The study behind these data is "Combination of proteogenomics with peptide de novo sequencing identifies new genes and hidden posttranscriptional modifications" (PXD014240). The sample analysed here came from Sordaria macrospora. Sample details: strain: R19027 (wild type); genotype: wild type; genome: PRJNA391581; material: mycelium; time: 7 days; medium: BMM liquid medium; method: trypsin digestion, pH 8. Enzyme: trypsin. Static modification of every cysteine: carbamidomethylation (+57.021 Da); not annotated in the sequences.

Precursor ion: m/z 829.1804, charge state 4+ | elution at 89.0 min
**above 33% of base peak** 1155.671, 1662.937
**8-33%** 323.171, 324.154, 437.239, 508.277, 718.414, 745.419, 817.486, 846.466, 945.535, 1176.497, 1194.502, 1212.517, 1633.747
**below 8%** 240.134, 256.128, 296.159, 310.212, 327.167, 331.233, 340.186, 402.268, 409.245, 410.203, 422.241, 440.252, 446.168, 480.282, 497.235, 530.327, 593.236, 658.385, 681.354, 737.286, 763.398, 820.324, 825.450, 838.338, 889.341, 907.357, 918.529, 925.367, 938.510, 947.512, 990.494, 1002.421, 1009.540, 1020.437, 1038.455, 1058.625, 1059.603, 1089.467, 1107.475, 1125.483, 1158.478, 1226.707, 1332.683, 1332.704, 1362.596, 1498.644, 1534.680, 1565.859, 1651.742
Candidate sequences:
* SGGPM[Oxidation]FGSTSLSSPAATVPPELAPLVTSQQAIAK	99%
PTMs: oxidation on M5 | Elemental formula: C145H237N37O49S | Theoretical neutral mass: 3312.6912 Da | Mass error: +0.4 ppm | Share of listed intensity explained: 80% | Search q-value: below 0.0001 | From protein: CID domain-containing protein (SMACR_04470, A0A8S8ZYL9) | Taxon: Sordaria macrospora | Order not shown by the fragments: S1-M5, P14-V18, P19-L22, I32-K34
Annotation: 331.233: y3+, 402.268: y4+, 530.327: y5+, 658.385: y6+, 745.419: y7+, 846.466: y8+, 945.535: y9+, 1058.625: y10+, 1155.671: y11+, 1226.707: y12+, 1662.937: y16+, 1332.704: y27++, 446.168: b5+, 593.236: b6+, 737.286: b8+, 838.338: b9+, 925.367: b10+, 1038.455: b11+, 1125.483: b12+, 1212.517: b13+, 1651.742: b18+, 820.324: b9-H2O+, 907.357: b10-H2O+, 1020.437: b11-H2O+, 1107.475: b12-H2O+, 1194.502: b13-H2O+, 1362.596: b15-H2O+, 1534.680: b17-H2O+, 1633.747: b18-H2O+, 240.134: PAA internal, 256.128: SPA internal, 310.212: PLV internal, 324.154: PPE internal, 327.167: SPAA internal, 340.186: PEL internal, 437.239: PPEL internal, 440.252: PAATV internal, 508.277: PPELA internal